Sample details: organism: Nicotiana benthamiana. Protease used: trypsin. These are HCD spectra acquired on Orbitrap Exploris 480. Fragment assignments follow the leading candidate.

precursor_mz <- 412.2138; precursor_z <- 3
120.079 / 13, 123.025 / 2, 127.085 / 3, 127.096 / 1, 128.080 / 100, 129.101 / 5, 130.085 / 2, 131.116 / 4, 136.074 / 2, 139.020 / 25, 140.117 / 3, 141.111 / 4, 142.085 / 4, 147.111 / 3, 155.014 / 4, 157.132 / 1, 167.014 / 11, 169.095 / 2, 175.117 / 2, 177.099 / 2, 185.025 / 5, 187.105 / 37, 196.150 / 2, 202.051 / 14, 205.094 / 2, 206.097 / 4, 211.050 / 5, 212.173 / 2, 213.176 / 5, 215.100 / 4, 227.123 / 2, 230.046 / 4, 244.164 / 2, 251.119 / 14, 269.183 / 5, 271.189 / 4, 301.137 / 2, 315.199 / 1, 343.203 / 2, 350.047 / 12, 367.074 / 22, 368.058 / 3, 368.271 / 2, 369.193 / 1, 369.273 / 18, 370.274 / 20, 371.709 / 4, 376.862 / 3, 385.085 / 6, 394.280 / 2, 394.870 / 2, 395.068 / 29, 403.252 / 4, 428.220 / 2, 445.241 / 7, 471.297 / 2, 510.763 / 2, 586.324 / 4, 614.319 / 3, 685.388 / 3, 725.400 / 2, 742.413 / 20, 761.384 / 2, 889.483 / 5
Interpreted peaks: {"F immonium": 120.08, "y1-H2O": 129.10, "y1-NH3": 130.09, "y1": 147.11, "a2": 187.11, "b2": 215.10, "y3": 315.20, "y6 2+": 343.20, "y7 2+": 371.71, "int GVDR": 428.22, "y8 2+": 445.24, "y4": 471.30, "y9 2+": 510.76, "y5": 586.32, "y6": 685.39, "y7": 742.41, "y8": 889.48}
Candidate sequences: {"DVMFGVDRPAK": "99%"}
Chemical formula: C54H87N15O16S | Precursor mass error: +1.6 ppm | Intensity explained: 24% | Neutral mass: 1233.620 Da | Residues whose order the peaks leave open: D1-V2, P9-A10